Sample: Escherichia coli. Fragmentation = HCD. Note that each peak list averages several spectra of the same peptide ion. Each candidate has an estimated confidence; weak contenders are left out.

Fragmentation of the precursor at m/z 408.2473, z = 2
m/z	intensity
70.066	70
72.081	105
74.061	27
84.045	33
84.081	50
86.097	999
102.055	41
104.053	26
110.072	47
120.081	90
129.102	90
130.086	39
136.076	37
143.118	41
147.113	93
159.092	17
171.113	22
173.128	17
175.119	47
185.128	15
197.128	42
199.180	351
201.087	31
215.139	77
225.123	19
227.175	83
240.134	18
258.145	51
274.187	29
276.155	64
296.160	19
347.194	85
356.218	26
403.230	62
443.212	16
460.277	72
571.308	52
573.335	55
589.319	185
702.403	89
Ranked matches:
- ILEIAEK | 0.50
- LLELAEK | 0.50
Mass alone cannot separate the I and L versions.
Fragment matches (best match): 147.11 -> y1, 276.16 -> y2, 347.19 -> y3, 460.28 -> y4, 589.32 -> y5, 702.40 -> y6, 227.18 -> b2, 356.22 -> b3, 129.10 -> y1-H2O, 130.09 -> y1-NH3, 258.15 -> y2-H2O, 571.31 -> y5-H2O, 199.18 -> a2, 185.13 -> internal IA, 201.09 -> internal AE, 443.21 -> internal EIAE, 84.05 -> imm. E-H2O, 84.08 -> imm. K-NH3, 86.10 -> imm. L/I, 102.06 -> imm. E